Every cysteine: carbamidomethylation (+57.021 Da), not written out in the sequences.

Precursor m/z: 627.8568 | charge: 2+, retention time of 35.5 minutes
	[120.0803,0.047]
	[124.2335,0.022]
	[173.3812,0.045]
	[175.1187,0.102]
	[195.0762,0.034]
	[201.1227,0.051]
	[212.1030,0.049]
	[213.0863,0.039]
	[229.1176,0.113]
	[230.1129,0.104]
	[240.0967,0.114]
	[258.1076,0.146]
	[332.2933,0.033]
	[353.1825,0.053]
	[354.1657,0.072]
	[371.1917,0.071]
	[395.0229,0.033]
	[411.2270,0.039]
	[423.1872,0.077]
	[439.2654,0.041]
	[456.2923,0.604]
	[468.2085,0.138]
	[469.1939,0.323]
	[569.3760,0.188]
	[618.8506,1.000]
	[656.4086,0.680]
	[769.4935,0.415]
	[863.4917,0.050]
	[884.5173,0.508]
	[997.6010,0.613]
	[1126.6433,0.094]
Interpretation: QELDLSIPAIR (confident, 99%)
Modifications: none | Calculated mass: 1253.6980 Da | Backbone bonds with an ion: 8 of 10 | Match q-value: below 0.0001 | Protein: 3',5'-cyclic adenosine monophosphate phosphodiesterase CpdA (cpdA, A0A0D8FXV5) | Residues: 25-35 | Measured neutral mass: 1253.699 Da | Stretches of unproven order: P8-I10
What each peak is:
y1 175.1187
y4 456.2923
y5 569.3760
y6 656.4086
y7 769.4935
y8 884.5173
y9 997.6010
y10 1126.6433
b2 258.1076
b3 371.1917
y4-17 439.2654
b2-18 240.0967
b3-18 353.1825
b3-17 354.1657
b4-18 468.2085
b4-17 469.1939
a2 230.1129
p-18(2+) 618.8506
internal LS 201.1227
internal LD 229.1176

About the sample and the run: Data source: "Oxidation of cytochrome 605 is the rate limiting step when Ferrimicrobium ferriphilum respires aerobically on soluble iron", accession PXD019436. The sample is from Ferrimicrobium acidiphilum DSM 19497. Sample conditions: strain: DSM 19497; material: cells. Digestion protease: trypsin. Acquisition: HCD on Orbitrap Fusion.